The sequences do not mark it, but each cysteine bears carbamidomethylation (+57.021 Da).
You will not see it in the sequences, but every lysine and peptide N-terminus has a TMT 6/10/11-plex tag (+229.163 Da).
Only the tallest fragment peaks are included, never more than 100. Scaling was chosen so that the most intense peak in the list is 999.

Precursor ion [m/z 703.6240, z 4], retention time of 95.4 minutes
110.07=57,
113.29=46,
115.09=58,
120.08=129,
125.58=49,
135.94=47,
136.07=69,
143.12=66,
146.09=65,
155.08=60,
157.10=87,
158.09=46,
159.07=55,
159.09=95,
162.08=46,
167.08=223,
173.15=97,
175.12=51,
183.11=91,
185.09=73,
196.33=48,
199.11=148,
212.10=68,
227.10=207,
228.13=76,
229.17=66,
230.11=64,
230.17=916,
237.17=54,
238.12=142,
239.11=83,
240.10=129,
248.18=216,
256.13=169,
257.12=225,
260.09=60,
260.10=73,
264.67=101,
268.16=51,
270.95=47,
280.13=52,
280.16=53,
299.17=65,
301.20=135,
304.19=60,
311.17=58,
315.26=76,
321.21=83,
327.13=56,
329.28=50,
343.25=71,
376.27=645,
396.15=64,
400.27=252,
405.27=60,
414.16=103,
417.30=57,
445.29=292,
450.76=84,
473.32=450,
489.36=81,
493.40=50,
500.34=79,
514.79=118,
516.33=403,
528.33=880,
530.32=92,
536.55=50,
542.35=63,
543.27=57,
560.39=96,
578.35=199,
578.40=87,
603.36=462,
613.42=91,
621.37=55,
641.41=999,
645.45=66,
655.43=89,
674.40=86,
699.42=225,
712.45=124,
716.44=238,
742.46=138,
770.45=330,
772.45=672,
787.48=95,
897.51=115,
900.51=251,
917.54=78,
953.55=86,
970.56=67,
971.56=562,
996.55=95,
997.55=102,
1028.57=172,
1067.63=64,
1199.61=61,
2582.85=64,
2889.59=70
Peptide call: AVQLMQQVASN(deam)GATLPSALSAS(ph)K
How sure: 0.80
Runners-up: AVQLMQQVASNGATLPSALSAS(ph)K at M+1 - 0.10
Annotation for the leading candidate: {"376.27": "y1", "543.27": "y2", "301.20": "b1", "400.27": "b2", "528.33": "b3", "641.41": "b4", "772.45": "b5", "900.51": "b6", "1028.57": "b7", "445.29": "y2-H3PO4", "516.33": "y3-H3PO4", "603.36": "y4-H3PO4", "716.44": "y5-H3PO4", "787.48": "y6-H3PO4", "971.56": "y8-H3PO4", "500.34": "a3", "613.42": "a4", "157.10": "internal-PS-CO", "159.07": "internal-AS", "167.08": "internal-PS-H2O", "185.09": "internal-PS", "212.10": "internal-GAT-H2O", "228.13": "internal-VQ", "230.11": "internal-GAT", "238.12": "internal-PSA-H2O", "256.13": "internal-PSA", "257.12": "internal-QQ", "260.09": "internal-SN(deam)G", "260.10": "internal-MQ", "299.17": "internal-QVA", "230.17": "intact tag"}

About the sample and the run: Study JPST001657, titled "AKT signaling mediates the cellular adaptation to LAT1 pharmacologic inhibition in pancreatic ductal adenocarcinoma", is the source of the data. The biological source of the sample is Homo sapiens. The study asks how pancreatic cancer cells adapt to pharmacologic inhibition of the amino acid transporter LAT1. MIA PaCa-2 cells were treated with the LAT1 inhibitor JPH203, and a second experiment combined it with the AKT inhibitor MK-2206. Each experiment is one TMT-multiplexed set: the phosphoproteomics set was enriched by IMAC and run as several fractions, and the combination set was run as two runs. Protease for the digest: trypsin. Acquisition instrument: Q Exactive.